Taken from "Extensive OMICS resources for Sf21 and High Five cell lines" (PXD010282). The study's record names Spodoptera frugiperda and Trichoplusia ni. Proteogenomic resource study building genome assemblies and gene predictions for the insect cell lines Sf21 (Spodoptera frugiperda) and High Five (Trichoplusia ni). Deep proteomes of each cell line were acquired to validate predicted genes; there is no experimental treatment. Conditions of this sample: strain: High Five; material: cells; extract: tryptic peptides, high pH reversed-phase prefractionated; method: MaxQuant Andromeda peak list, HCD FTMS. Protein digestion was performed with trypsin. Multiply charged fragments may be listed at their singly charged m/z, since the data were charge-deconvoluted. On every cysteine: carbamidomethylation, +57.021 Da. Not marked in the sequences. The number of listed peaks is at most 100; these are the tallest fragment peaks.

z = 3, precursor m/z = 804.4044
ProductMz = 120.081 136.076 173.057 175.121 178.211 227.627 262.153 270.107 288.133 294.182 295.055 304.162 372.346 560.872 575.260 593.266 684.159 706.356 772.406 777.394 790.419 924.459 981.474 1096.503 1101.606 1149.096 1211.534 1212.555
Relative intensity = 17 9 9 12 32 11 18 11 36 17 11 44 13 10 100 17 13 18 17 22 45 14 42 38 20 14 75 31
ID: LNPQHTVPTLVDDGFSIWESR
Confidence: 90%
Chemical formula: C108H163N29O34
Calculated monoisotopic mass: 2410.1917 Da
Precursor error: -0.1 ppm
Backbone bonds with an ion: 9 of 20
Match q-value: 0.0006
Residues whose order the peaks leave open: L1-V7, P8-L10, S16-E19
Matched peaks:
ion	m/z
y1 +R	175.121
y2 +S	262.153
y6	777.394
y7 +F	924.459
y8 +G	981.474
y9 +D	1096.503
y10 +D	1211.534
b7	790.419
b10 +PTL	1101.606
b7-H2O	772.406
int. DG	173.057
immonium F	120.081